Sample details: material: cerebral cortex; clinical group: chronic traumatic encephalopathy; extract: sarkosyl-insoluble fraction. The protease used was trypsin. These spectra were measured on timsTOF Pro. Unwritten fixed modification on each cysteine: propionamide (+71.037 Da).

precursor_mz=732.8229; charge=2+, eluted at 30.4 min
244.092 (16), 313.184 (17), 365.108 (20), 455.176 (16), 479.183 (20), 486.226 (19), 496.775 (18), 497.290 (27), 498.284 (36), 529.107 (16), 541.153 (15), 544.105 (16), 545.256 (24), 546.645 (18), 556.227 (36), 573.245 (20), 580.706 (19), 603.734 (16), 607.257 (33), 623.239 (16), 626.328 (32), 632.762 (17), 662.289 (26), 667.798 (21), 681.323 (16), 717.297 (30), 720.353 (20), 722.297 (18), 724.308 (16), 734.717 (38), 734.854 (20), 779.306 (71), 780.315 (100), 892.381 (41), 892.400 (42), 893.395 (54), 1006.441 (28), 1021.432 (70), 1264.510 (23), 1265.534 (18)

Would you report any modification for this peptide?
No.

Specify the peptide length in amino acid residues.
13 residues in total.

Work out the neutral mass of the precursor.
M = (m/z − 1.00728) × 2 = 1463.631 Da.

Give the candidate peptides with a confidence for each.
SLNEELGDEDSEK
ID confidence: 99%

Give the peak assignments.
607.257: y5+, 722.297: y6+ +D, 779.306: y7+ +G, 892.381: y8+ +L, 1021.432: y9+ +E, 1264.510: y11+ +NE, 632.762: y11++, 573.245: b5+, 556.227: b5-NH3+, 545.256: a5+, 724.308: p-NH3++

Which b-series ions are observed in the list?
b5.

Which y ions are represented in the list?
y5, y6, y7, y8, y9 and y11.